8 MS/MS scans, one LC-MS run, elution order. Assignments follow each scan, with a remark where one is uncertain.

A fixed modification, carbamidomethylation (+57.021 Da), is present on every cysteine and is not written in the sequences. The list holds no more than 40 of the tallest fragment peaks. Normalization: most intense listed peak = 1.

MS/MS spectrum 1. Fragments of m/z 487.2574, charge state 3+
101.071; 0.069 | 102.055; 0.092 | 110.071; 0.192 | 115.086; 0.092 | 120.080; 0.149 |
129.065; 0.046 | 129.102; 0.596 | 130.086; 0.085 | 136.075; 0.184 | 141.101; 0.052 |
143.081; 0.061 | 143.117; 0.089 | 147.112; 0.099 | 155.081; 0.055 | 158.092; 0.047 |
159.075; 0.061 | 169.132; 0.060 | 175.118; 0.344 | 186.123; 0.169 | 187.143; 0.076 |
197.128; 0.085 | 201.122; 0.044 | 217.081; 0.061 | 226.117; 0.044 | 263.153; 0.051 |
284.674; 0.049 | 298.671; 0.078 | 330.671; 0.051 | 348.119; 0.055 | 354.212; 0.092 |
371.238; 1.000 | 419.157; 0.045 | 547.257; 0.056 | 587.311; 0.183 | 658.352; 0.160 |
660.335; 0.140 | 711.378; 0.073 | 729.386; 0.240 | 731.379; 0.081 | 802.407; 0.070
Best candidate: IKAEM[Oxidation]AAAATDPVR (confidence 0.90)
Backbone bonds with an ion: 6 of 13
From protein: Coatomer subunit alpha (PHATRDRAFT_21929, B7G4Z7)
Stretches of unproven order: I1-A6, T10-D11, P12-V13
Peaks accounted for:
101.071; 0.069 unassigned | 102.055; 0.092 immonium E | 110.071; 0.192 unassigned | 115.086; 0.092 internal-AA-CO | 120.080; 0.149 unassigned |
129.065; 0.046 unassigned | 129.102; 0.596 unassigned | 130.086; 0.085 unassigned | 136.075; 0.184 unassigned | 141.101; 0.052 unassigned |
143.081; 0.061 internal-AA | 143.117; 0.089 unassigned | 147.112; 0.099 unassigned | 155.081; 0.055 unassigned | 158.092; 0.047 y1-NH3+ |
159.075; 0.061 unassigned | 169.132; 0.060 internal-PV-CO | 175.118; 0.344 y1+ | 186.123; 0.169 y3++ | 187.143; 0.076 unassigned |
197.128; 0.085 internal-PV | 201.122; 0.044 unassigned | 217.081; 0.061 internal-TD | 226.117; 0.044 unassigned | 263.153; 0.051 unassigned |
284.674; 0.049 unassigned | 298.671; 0.078 unassigned | 330.671; 0.051 b6++ | 348.119; 0.055 internal-AEM[Oxidation] | 354.212; 0.092 y3-NH3+ |
371.238; 1.000 y3+ | 419.157; 0.045 internal-AEM[Oxidation]A | 547.257; 0.056 unassigned | 587.311; 0.183 y5+ | 658.352; 0.160 y6+ |
660.335; 0.140 b6+ | 711.378; 0.073 y7-H2O+ | 729.386; 0.240 y7+ | 731.379; 0.081 unassigned | 802.407; 0.070 b8+

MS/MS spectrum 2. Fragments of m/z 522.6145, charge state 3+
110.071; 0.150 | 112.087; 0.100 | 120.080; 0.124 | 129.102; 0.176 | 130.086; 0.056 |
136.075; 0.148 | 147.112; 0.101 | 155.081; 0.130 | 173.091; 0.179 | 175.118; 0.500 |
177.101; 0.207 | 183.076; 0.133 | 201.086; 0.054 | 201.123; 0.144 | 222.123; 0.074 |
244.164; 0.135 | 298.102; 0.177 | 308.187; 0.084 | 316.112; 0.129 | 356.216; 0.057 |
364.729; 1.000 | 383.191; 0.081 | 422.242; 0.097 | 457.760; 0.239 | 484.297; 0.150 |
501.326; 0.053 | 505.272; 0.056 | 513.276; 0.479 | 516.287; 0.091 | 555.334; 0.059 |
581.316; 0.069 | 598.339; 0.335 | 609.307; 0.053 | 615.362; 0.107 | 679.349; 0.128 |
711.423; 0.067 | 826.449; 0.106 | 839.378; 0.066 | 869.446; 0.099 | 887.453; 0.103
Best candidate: QALGEHTTLNLGSPK (confidence 0.60)
Peaks accounted for:
110.071; 0.150 immonium H | 112.087; 0.100 unassigned | 120.080; 0.124 unassigned | 129.102; 0.176 y1-H2O+ | 130.086; 0.056 y1-NH3+ |
136.075; 0.148 unassigned | 147.112; 0.101 y1+ | 155.081; 0.130 unassigned | 173.091; 0.179 unassigned | 175.118; 0.500 unassigned |
177.101; 0.207 unassigned | 183.076; 0.133 b2-NH3+ | 201.086; 0.054 unassigned | 201.123; 0.144 unassigned | 222.123; 0.074 unassigned |
244.164; 0.135 y2+ | 298.102; 0.177 unassigned | 308.187; 0.084 unassigned | 316.112; 0.129 unassigned | 356.216; 0.057 unassigned |
364.729; 1.000 unassigned | 383.191; 0.081 unassigned | 422.242; 0.097 unassigned | 457.760; 0.239 unassigned | 484.297; 0.150 unassigned |
501.326; 0.053 unassigned | 505.272; 0.056 unassigned | 513.276; 0.479 unassigned | 516.287; 0.091 unassigned | 555.334; 0.059 unassigned |
581.316; 0.069 unassigned | 598.339; 0.335 unassigned | 609.307; 0.053 b12-H2O++ | 615.362; 0.107 unassigned | 679.349; 0.128 unassigned |
711.423; 0.067 unassigned | 826.449; 0.106 unassigned | 839.378; 0.066 unassigned | 869.446; 0.099 unassigned | 887.453; 0.103 unassigned

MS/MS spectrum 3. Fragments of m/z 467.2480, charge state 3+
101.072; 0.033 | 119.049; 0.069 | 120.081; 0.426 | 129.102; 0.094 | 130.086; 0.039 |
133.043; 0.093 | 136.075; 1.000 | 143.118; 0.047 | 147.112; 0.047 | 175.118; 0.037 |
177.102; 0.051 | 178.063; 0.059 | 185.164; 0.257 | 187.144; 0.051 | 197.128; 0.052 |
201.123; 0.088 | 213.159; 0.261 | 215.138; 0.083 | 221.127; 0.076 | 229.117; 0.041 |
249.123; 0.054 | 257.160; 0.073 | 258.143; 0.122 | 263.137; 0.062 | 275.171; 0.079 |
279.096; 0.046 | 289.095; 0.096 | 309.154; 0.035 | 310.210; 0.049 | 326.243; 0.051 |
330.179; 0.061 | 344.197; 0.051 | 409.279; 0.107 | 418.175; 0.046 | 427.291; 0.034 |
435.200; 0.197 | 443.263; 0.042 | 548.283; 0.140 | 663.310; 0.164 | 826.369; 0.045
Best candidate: VIITFYDLCQK (confidence 0.99)
Backbone bonds with an ion: 9 of 10
From protein: H(+)-transporting two-sector ATPase (PTTT1_LOCUS9686, A0A8J9X105)
Stretches of unproven order: V1-I2
Peaks accounted for:
101.072; 0.033 unassigned | 119.049; 0.069 unassigned | 120.081; 0.426 immonium F | 129.102; 0.094 y1-H2O+ | 130.086; 0.039 y1-NH3+ |
133.043; 0.093 immonium C(cam) | 136.075; 1.000 immonium Y | 143.118; 0.047 unassigned | 147.112; 0.047 y1+ | 175.118; 0.037 unassigned |
177.102; 0.051 unassigned | 178.063; 0.059 unassigned | 185.164; 0.257 a2+ | 187.144; 0.051 internal-IT-CO | 197.128; 0.052 internal-IT-H2O |
201.123; 0.088 internal-DL-CO | 213.159; 0.261 b2+ | 215.138; 0.083 internal-IT | 221.127; 0.076 internal-TF-CO | 229.117; 0.041 internal-DL |
249.123; 0.054 internal-TF | 257.160; 0.073 y2-H2O+ | 258.143; 0.122 y2-NH3+ | 263.137; 0.062 unassigned | 275.171; 0.079 y2+ |
279.096; 0.046 internal-YD | 289.095; 0.096 internal-CQ | 309.154; 0.035 unassigned | 310.210; 0.049 unassigned | 326.243; 0.051 b3+ |
330.179; 0.061 unassigned | 344.197; 0.051 unassigned | 409.279; 0.107 b4-H2O+ | 418.175; 0.046 y3-NH3+ | 427.291; 0.034 b4+ |
435.200; 0.197 y3+ | 443.263; 0.042 unassigned | 548.283; 0.140 y4+ | 663.310; 0.164 y5+ | 826.369; 0.045 y6+

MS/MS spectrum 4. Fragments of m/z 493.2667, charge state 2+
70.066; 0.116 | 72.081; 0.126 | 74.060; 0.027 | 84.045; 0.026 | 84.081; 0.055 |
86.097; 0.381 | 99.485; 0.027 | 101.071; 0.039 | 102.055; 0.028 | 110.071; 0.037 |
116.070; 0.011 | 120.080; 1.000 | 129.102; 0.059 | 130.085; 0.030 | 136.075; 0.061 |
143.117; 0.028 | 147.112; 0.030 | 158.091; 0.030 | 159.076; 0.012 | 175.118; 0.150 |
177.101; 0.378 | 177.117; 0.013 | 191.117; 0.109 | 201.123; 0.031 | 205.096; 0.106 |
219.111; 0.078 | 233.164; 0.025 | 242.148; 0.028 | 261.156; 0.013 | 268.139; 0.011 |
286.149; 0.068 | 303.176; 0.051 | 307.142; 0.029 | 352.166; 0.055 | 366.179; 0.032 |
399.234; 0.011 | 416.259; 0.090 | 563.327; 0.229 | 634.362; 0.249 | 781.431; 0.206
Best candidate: GFFAFIQR (confidence 0.99)
Backbone bonds with an ion: 6 of 7
From protein: ABC transporter domain-containing protein (PHATRDRAFT_49398, B7GAG5)
Stretches of unproven order: G1-F2
Peaks accounted for:
70.066; 0.116 unassigned | 72.081; 0.126 unassigned | 74.060; 0.027 unassigned | 84.045; 0.026 immonium Q-NH3 | 84.081; 0.055 unassigned |
86.097; 0.381 immonium L/I | 99.485; 0.027 unassigned | 101.071; 0.039 immonium Q | 102.055; 0.028 unassigned | 110.071; 0.037 unassigned |
116.070; 0.011 unassigned | 120.080; 1.000 immonium F | 129.102; 0.059 unassigned | 130.085; 0.030 unassigned | 136.075; 0.061 unassigned |
143.117; 0.028 unassigned | 147.112; 0.030 unassigned | 158.091; 0.030 y1-NH3+ | 159.076; 0.012 unassigned | 175.118; 0.150 y1+ |
177.101; 0.378 a2+ | 177.117; 0.013 unassigned | 191.117; 0.109 internal-FA-CO | 201.123; 0.031 unassigned | 205.096; 0.106 b2+ |
219.111; 0.078 internal-FA | 233.164; 0.025 internal-FI-CO | 242.148; 0.028 internal-IQ | 261.156; 0.013 internal-FI | 268.139; 0.011 unassigned |
286.149; 0.068 y2-NH3+ | 303.176; 0.051 y2+ | 307.142; 0.029 unassigned | 352.166; 0.055 b3+ | 366.179; 0.032 internal-FFA |
399.234; 0.011 y3-NH3+ | 416.259; 0.090 y3+ | 563.327; 0.229 y4+ | 634.362; 0.249 y5+ | 781.431; 0.206 y6+

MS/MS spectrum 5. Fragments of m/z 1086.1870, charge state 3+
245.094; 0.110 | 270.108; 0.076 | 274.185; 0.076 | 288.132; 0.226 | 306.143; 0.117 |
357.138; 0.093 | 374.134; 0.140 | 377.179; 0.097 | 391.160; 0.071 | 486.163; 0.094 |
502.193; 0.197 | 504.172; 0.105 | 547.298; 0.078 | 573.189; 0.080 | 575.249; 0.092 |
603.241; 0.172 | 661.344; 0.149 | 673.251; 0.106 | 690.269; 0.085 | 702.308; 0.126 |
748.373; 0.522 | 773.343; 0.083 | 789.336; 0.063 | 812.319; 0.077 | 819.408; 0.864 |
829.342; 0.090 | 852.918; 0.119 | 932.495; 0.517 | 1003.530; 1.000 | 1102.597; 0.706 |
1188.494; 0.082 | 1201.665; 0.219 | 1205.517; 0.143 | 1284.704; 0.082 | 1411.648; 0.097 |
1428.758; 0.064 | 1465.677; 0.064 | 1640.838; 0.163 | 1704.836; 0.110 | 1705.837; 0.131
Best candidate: ASFAPM[Oxidation]EQGNGVFLSPDGSM[Oxidation]VVAIASNCLVR (confidence 0.90)
Backbone bonds with an ion: 14 of 30
From protein: Uncharacterized protein (PTTT1_LOCUS47376, A0A8J9XBX1)
Stretches of unproven order: A1-F3, P5-V12, F13-L14, P16-M20, C28-L29, V30-R31
Peaks accounted for:
245.094; 0.110 internal-PM[Oxidation] | 270.108; 0.076 internal-PDG | 274.185; 0.076 y2+ | 288.132; 0.226 b3-H2O+ | 306.143; 0.117 b3+ |
357.138; 0.093 internal-SPDG | 374.134; 0.140 internal-PM[Oxidation]E | 377.179; 0.097 b4+ | 391.160; 0.071 internal-GSM[Oxidation]V | 486.163; 0.094 unassigned |
502.193; 0.197 internal-PM[Oxidation]EQ | 504.172; 0.105 internal-PDGSM[Oxidation] | 547.298; 0.078 y4+ | 573.189; 0.080 unassigned | 575.249; 0.092 unassigned |
603.241; 0.172 internal-PDGSM[Oxidation]V | 661.344; 0.149 y5+ | 673.251; 0.106 unassigned | 690.269; 0.085 unassigned | 702.308; 0.126 unassigned |
748.373; 0.522 y6+ | 773.343; 0.083 unassigned | 789.336; 0.063 unassigned | 812.319; 0.077 unassigned | 819.408; 0.864 y7+ |
829.342; 0.090 unassigned | 852.918; 0.119 y16++ | 932.495; 0.517 y8+ | 1003.530; 1.000 y9+ | 1102.597; 0.706 y10+ |
1188.494; 0.082 b12-NH3+ | 1201.665; 0.219 y11+ | 1205.517; 0.143 b12+ | 1284.704; 0.082 y12-CH4SO+ | 1411.648; 0.097 unassigned |
1428.758; 0.064 y14-CH4SO+ | 1465.677; 0.064 b14+ | 1640.838; 0.163 y16-CH4SO+ | 1704.836; 0.110 y16+ | 1705.837; 0.131 y16+ isotope

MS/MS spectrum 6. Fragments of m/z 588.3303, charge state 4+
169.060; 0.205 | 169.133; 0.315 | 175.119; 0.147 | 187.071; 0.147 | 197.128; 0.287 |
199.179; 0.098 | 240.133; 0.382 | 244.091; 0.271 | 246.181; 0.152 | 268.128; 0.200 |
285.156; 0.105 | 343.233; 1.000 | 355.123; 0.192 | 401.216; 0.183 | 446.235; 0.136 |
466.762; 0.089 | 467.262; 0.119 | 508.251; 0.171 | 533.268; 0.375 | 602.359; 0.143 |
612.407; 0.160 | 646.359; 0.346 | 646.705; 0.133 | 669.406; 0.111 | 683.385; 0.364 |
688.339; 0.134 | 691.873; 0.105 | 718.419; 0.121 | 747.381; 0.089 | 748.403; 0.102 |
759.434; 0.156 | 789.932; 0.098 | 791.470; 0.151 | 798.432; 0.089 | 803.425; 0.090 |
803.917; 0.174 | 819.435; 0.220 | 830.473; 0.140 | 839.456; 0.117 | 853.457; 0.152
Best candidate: EGVQDQLDKLDRELVGLVPVK (confidence 0.90)
Backbone bonds with an ion: 5 of 20
From protein: AAA+ ATPase domain-containing protein (PHATRDRAFT_42728, B7FPB9)
Stretches of unproven order: E1-G2, V3-K9, L10-V15, G16-V18, V20-K21
Peaks accounted for:
169.060; 0.205 b2-H2O+ | 169.133; 0.315 unassigned | 175.119; 0.147 unassigned | 187.071; 0.147 b2+ | 197.128; 0.287 unassigned |
199.179; 0.098 unassigned | 240.133; 0.382 unassigned | 244.091; 0.271 unassigned | 246.181; 0.152 y2+ | 268.128; 0.200 b3-H2O+ |
285.156; 0.105 internal-GVQ | 343.233; 1.000 y3+ | 355.123; 0.192 unassigned | 401.216; 0.183 unassigned | 446.235; 0.136 unassigned |
466.762; 0.089 unassigned | 467.262; 0.119 unassigned | 508.251; 0.171 unassigned | 533.268; 0.375 unassigned | 602.359; 0.143 unassigned |
612.407; 0.160 y6+ | 646.359; 0.346 unassigned | 646.705; 0.133 unassigned | 669.406; 0.111 y12++ | 683.385; 0.364 unassigned |
688.339; 0.134 unassigned | 691.873; 0.105 unassigned | 718.419; 0.121 unassigned | 747.381; 0.089 unassigned | 748.403; 0.102 unassigned |
759.434; 0.156 unassigned | 789.932; 0.098 unassigned | 791.470; 0.151 unassigned | 798.432; 0.089 unassigned | 803.425; 0.090 unassigned |
803.917; 0.174 unassigned | 819.435; 0.220 unassigned | 830.473; 0.140 unassigned | 839.456; 0.117 unassigned | 853.457; 0.152 unassigned

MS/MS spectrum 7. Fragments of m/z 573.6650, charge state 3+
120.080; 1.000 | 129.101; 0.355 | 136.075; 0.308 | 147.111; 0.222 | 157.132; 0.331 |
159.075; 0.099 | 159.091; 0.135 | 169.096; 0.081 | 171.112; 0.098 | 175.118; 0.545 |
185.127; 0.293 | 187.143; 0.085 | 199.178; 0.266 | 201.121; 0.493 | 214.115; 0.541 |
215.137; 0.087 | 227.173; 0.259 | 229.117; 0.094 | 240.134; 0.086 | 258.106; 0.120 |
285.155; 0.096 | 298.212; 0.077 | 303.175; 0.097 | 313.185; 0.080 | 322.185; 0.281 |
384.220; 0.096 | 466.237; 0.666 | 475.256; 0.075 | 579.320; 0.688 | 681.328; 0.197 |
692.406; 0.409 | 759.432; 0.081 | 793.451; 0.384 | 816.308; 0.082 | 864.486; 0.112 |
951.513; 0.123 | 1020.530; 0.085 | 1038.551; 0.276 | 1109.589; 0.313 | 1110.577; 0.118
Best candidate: GGVVALLASSATLLYQR (confidence 0.99)
Backbone bonds with an ion: 13 of 16
From protein: Uncharacterized protein (PTTT1_LOCUS16408, A0A8J9X2U7)
Stretches of unproven order: G1-V3
Peaks accounted for:
120.080; 1.000 unassigned | 129.101; 0.355 unassigned | 136.075; 0.308 immonium Y | 147.111; 0.222 unassigned | 157.132; 0.331 internal-AL-CO |
159.075; 0.099 internal-AS | 159.091; 0.135 unassigned | 169.096; 0.081 unassigned | 171.112; 0.098 internal-VA | 175.118; 0.545 y1+ |
185.127; 0.293 internal-AL | 187.143; 0.085 internal-TL-CO | 199.178; 0.266 internal-LL-CO | 201.121; 0.493 unassigned | 214.115; 0.541 b3+ |
215.137; 0.087 internal-TL | 227.173; 0.259 internal-LL | 229.117; 0.094 unassigned | 240.134; 0.086 unassigned | 258.106; 0.120 unassigned |
285.155; 0.096 unassigned | 298.212; 0.077 internal-ALL | 303.175; 0.097 y2+ | 313.185; 0.080 b4+ | 322.185; 0.281 unassigned |
384.220; 0.096 b5+ | 466.237; 0.666 y3+ | 475.256; 0.075 unassigned | 579.320; 0.688 y4+ | 681.328; 0.197 unassigned |
692.406; 0.409 y5+ | 759.432; 0.081 unassigned | 793.451; 0.384 y6+ | 816.308; 0.082 unassigned | 864.486; 0.112 y7+ |
951.513; 0.123 y8+ | 1020.530; 0.085 y9-H2O+ | 1038.551; 0.276 y9+ | 1109.589; 0.313 y10+ | 1110.577; 0.118 unassigned

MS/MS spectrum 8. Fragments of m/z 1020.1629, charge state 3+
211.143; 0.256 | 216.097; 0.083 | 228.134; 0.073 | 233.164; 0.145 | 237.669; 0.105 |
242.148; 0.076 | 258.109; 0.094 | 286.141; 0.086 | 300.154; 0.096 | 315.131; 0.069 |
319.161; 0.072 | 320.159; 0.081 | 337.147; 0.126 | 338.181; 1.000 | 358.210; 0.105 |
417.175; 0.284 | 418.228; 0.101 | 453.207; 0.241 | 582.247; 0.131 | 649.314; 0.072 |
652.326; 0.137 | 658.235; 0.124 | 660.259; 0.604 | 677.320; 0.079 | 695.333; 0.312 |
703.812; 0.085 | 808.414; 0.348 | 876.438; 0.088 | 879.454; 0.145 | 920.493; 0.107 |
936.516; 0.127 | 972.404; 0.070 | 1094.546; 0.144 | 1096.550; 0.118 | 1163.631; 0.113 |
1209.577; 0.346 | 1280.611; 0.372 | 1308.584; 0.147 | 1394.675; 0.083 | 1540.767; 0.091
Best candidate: LLDGSYPGDAGFDPLFLADSQALLEDYR (confidence 0.90)
Backbone bonds with an ion: 12 of 27
From protein: Protein fucoxanthin chlorophyll a/c protein (Lhcr10, B7GCV9)
Stretches of unproven order: L1-Y6, P7-D13, P14-L15, F16-L17, S20-Q21, Y27-R28
Peaks accounted for:
211.143; 0.256 internal-PL | 216.097; 0.083 internal-SQ | 228.134; 0.073 unassigned | 233.164; 0.145 unassigned | 237.669; 0.105 unassigned |
242.148; 0.076 unassigned | 258.109; 0.094 unassigned | 286.141; 0.086 internal-LDG | 300.154; 0.096 internal-LAD | 315.131; 0.069 unassigned |
319.161; 0.072 unassigned | 320.159; 0.081 unassigned | 337.147; 0.126 unassigned | 338.181; 1.000 y2+ | 358.210; 0.105 internal-PLF |
417.175; 0.284 internal-GFDP | 418.228; 0.101 unassigned | 453.207; 0.241 y3+ | 582.247; 0.131 y4+ | 649.314; 0.072 b6+ |
652.326; 0.137 unassigned | 658.235; 0.124 unassigned | 660.259; 0.604 unassigned | 677.320; 0.079 y5-H2O+ | 695.333; 0.312 y5+ |
703.812; 0.085 unassigned | 808.414; 0.348 y6+ | 876.438; 0.088 unassigned | 879.454; 0.145 y7+ | 920.493; 0.107 unassigned |
936.516; 0.127 unassigned | 972.404; 0.070 unassigned | 1094.546; 0.144 y9+ | 1096.550; 0.118 unassigned | 1163.631; 0.113 unassigned |
1209.577; 0.346 y10+ | 1280.611; 0.372 y11+ | 1308.584; 0.147 b13+ | 1394.675; 0.083 unassigned | 1540.767; 0.091 y13+

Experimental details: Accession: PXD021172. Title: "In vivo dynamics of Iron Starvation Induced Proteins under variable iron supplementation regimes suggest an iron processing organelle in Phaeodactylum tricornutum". Taxonomy: Phaeodactylum tricornutum. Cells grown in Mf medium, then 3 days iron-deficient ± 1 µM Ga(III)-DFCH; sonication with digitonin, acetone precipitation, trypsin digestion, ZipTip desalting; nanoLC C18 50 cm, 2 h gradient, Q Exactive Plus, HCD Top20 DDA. Sample details: material: cells. Cleavage enzyme: trypsin. These spectra were measured on Q Exactive Plus.